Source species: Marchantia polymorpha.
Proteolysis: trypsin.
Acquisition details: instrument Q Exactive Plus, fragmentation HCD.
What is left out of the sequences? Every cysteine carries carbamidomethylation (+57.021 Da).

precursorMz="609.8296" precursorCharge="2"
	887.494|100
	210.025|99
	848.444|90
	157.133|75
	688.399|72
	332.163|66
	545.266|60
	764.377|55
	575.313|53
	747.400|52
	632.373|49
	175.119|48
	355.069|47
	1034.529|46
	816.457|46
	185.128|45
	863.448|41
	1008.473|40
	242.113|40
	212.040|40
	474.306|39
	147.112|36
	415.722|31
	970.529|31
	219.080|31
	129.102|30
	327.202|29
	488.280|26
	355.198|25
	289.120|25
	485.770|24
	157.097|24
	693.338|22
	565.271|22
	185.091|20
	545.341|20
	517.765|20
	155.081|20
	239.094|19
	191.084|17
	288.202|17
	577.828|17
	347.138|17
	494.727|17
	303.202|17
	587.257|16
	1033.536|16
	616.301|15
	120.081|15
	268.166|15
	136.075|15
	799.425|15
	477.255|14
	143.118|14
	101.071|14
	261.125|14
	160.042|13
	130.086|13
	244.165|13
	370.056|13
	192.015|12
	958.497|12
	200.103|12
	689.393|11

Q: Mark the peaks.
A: {"y1 +K": 147.112, "y3 +GV": 303.202, "y5 +GQ": 488.280, "y6 +S": 575.313, "y7 +L": 688.399, "y8 +Q": 816.457, "y9 +A": 887.494, "y10 +M(+15.99)": 1034.529, "y10(2+)": 517.765, "b2 +AI": 185.128, "b3 +M(+15.99)": 332.163, "y1-18": 129.102, "y1-17": 130.086, "y8-17": 799.425, "y10-64": 970.529, "y10-64(2+)": 485.770, "b3-64": 268.166, "a2": 157.133, "precursor-64(2+)": 577.828, "M(+15.99)AQ internal": 347.138, "Imm-Q": 101.071}

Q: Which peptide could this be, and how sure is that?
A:
- AIM(+15.99)AQLSGQGVK [99%]

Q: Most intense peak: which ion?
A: At m/z 887.494: y9, corresponding to the last 9 residues (AQLSGQGVK), charge 1+.

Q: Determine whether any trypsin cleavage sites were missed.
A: No missed sites.

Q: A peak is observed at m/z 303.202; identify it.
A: The ion at m/z 303.202 is y3, corresponding to the last 3 residues (GVK), charge 1+.

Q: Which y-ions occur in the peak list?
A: y1, y3, y5, y6, y7, y8, y9 and y10.